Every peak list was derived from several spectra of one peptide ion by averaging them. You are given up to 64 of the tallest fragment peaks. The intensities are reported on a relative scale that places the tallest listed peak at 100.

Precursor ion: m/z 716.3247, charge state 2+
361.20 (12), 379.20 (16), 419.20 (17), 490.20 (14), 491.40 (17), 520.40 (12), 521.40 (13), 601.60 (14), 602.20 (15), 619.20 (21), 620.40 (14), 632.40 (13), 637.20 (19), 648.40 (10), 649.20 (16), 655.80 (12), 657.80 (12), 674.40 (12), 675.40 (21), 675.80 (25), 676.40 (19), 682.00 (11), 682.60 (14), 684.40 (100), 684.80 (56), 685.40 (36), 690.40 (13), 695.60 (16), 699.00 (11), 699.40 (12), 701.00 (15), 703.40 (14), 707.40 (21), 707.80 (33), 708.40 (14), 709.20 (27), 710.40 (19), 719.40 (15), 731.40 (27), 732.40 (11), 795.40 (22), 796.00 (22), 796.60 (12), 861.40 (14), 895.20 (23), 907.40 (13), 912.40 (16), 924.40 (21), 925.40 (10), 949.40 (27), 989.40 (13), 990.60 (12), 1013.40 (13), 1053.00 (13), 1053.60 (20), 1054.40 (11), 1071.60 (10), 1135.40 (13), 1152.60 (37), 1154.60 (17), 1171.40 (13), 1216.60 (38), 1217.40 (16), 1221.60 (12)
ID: SKYEEM[+15.9949]QTSANK - 99%
Modifications: oxidation on M6
Backbone bonds with an ion: 8 of 11
Source protein: Keratin, type II cytoskeletal 8 (krt8, Q6NWF6)
Residues: 308-319
Species: Danio rerio
Peak annotations: 361.20 [b3-H2O], 379.20 [b3], 419.20 [y4], 490.20 [b4-H2O], 520.40 [y5], 619.20 [b5-H2O], 637.20 [b5], 648.40 [y6], 707.80 [p-H2O++], 795.40 [y7], 907.40 [y8-NH3], 912.40 [b7], 924.40 [y8], 925.40 [y8 iso1], 1013.40 [b8], 1053.60 [y9], 1054.40 [y9 iso1], 1171.40 [b10], 1216.60 [y10], 1217.40 [y10 iso1]

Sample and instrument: Derived from Danio rerio. Which fragmentation method? CID. Expect fragment mass errors of up to 0.5 m/z.